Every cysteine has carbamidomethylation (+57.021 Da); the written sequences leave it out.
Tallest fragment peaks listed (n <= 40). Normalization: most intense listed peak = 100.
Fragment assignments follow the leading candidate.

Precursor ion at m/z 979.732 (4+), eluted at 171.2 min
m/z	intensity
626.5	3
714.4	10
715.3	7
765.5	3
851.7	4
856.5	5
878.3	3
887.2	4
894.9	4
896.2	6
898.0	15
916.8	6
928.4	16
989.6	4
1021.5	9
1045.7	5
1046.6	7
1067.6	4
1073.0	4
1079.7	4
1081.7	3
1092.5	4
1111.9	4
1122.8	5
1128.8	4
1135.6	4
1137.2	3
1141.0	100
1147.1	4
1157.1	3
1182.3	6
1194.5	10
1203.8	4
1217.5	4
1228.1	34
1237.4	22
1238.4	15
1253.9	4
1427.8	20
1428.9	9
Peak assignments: y6+ at 626.5, y13+ at 1427.8, y13++ at 714.4, y20++ at 1021.5, y24++ at 1253.9, y33+++ at 1141.0, b17-H2O++ at 928.4, y13+ 13C at 1428.9
Matches:
#1 SM[Oxidation]TCPSTGLTEDILTHIGNVASSVPVEDFTIHGGLSR picked at isotope +1 (40%)
#2 SM[Oxidation]TCPSTGLTEDILTHIGN[Deamidated]VASSVPVEDFTIHGGLSR (10%)
Observed mass: 3914.899 Da (M+1 peak)

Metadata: Source species: Bos taurus. The sample: material: brain cortex; health: healthy; treatment: aged (16-24 years). The peptides result from digestion with trypsin. MS instrument: LTQ Orbitrap | fragmentation: CID. MS2 resolution: low (0.5 m/z tolerance).